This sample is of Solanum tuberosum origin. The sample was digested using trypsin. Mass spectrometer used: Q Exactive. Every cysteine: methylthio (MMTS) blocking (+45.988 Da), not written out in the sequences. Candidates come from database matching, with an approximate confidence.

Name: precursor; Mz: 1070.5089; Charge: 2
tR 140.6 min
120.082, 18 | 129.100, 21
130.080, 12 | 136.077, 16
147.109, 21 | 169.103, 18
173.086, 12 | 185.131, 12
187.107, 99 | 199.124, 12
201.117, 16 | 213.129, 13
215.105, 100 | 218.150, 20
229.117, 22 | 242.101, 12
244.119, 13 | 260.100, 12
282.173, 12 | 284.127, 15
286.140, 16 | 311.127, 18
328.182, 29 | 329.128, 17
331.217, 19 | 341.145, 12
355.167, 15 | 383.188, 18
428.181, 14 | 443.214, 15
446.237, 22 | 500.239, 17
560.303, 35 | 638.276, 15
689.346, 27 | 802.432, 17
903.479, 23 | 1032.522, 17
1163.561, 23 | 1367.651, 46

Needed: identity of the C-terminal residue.
K, that is, lysine.

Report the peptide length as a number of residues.
Length: 20 residues.

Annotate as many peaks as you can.
y2+ +AK at 218.15 | y5+ +NDL at 560.30 | y6+ +E at 689.35 | y7+ +L at 802.43 | y8+ +T at 903.48 | y9+ +E at 1032.52 | y10+ +M at 1163.56 | y12+ +GF at 1367.65 | b2+ +DV at 215.11 | b4+ +LD at 443.21 | b5+ +G at 500.24 | a2+ at 187.11 | int LD at 229.12 | int LDG at 286.14 | immonium F at 120.08

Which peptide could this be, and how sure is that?
DVLDGSSVGFMETLENDLAK, very strong

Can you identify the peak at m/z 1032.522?
Peak m/z 1032.522 -> y9+: the last 9 residues (ETLENDLAK), charge 1+.

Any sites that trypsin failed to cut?
Count: 0.

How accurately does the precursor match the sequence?
The mass error is -0.4 ppm, as the calculated m/z is 1070.5094.